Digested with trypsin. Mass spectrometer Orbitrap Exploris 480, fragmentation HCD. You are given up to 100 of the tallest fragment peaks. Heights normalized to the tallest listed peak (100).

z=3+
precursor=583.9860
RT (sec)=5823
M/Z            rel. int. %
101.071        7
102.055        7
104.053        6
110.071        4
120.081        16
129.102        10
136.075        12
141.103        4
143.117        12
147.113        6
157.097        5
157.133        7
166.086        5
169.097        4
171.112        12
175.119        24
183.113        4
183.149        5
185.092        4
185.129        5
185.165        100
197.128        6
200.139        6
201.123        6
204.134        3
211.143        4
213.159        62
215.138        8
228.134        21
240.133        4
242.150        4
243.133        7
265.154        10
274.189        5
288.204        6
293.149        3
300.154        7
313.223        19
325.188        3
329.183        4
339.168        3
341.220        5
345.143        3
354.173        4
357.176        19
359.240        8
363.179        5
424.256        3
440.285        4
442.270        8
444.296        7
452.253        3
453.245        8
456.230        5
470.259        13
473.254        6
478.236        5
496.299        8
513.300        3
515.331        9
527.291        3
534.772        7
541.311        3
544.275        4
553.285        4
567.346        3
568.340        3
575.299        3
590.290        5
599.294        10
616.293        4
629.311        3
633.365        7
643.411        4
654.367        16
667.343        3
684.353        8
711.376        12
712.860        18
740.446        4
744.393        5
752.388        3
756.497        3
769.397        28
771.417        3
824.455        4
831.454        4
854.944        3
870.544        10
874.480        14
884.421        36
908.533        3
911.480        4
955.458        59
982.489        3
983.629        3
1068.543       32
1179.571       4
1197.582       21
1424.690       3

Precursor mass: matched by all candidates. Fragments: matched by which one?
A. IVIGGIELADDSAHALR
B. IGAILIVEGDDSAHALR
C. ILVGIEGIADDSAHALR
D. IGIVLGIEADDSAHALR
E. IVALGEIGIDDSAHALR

A

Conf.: 0.99
Peak assignments: {"E immonium": 102.055, "H immonium": 110.071, "internal-IG-CO": 143.117, "internal-LA-CO": 157.133, "internal-IG": 171.112, "y1": 175.119, "internal-LA": 185.129, "a2": 185.165, "b2": 213.159, "internal-IE-CO": 215.138, "internal-IGG": 228.134, "internal-IE": 243.133, "y2": 288.204, "internal-GIE": 300.154, "internal-IGGI": 341.220, "internal-GGIE": 357.176, "y3": 359.240, "b5": 440.285, "y9++": 478.236, "y4": 496.299, "y10++": 534.772, "y11-H2O++": 590.290, "y11++": 599.294, "y6": 654.367, "y13++": 684.353, "y14++": 712.860, "y7": 769.397, "y8": 884.421, "y9": 955.458, "y10": 1068.543, "y11-H2O": 1179.571, "y11": 1197.582, "y14": 1424.690}